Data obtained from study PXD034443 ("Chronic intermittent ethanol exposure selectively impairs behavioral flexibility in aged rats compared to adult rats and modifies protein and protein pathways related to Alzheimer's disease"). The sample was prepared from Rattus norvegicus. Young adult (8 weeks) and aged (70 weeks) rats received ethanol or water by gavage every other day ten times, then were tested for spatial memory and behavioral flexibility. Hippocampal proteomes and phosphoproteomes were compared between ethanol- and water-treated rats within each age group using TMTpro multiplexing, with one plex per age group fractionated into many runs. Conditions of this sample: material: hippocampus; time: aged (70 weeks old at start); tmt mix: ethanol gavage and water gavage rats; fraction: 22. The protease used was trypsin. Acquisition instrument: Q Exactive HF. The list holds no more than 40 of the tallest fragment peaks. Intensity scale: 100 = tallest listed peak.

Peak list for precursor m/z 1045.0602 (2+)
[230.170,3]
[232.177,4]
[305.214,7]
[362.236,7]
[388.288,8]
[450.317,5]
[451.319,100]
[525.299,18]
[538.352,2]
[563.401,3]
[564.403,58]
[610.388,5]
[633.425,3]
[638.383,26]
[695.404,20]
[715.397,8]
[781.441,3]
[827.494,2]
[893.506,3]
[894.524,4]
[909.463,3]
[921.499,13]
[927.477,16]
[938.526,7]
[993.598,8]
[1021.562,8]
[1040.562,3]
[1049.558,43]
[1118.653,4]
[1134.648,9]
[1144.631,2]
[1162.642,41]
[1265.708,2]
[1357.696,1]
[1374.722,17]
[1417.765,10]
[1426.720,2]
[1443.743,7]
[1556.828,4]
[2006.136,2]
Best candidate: (tmtpro)-GYLGPEQLPDC(triox)LK(tmtpro)
Reliability: highly likely, 90%
Error: +0.0 ppm
Intensity explained: 83%
Bonds covered: 10 of 12
Order taken from the database: P5-E6, P9-D10
Marked peaks: 451.319 = y1 | 564.403 = y2 | 715.397 = y3 | 927.477 = y5 | 1040.562 = y6 | 362.236 = b1 | 525.299 = b2 | 638.383 = b3 | 695.404 = b4 | 921.499 = b6 | 1049.558 = b7 | 1162.642 = b8 | 1374.722 = b10 | 909.463 = y5-H2O | 1144.631 = b8-H2O | 1357.696 = b10-NH3 | 610.388 = a3 | 893.506 = a6 | 1021.562 = a7 | 1134.648 = a8 | 305.214 = cleaved tag